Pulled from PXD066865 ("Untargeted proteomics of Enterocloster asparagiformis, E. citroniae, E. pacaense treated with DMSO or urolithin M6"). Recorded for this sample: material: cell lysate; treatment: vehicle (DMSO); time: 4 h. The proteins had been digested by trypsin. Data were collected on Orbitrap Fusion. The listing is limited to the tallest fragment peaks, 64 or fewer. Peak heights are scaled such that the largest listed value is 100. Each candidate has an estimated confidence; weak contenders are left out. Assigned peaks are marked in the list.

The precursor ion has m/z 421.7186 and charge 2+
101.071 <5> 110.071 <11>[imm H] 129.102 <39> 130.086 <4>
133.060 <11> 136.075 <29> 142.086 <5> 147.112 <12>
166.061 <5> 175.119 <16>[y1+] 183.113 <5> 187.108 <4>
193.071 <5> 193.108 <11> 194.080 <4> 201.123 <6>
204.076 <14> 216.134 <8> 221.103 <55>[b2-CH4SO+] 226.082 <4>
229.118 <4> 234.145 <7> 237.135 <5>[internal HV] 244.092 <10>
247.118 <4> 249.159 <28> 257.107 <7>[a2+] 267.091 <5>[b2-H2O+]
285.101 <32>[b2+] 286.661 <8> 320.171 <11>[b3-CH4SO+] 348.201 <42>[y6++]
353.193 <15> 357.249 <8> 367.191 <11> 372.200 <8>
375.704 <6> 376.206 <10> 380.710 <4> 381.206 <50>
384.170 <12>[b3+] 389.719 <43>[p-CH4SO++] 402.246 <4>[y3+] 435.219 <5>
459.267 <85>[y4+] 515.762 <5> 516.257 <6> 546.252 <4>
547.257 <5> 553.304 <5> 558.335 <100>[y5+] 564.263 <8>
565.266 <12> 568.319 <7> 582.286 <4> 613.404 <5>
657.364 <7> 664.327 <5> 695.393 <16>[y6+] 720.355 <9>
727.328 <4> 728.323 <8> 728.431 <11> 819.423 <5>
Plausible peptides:
  M(ox)HVGNLR - almost certain, 99%
Mods: oxidation on M1
Chemical formula: C34H59N13O10S
Calculated monoisotopic mass: 841.4229 Da
Mass error: -0.2 ppm
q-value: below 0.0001
Neutral mass: 841.423 Da
Order not fixed by the main ion series: N5-L6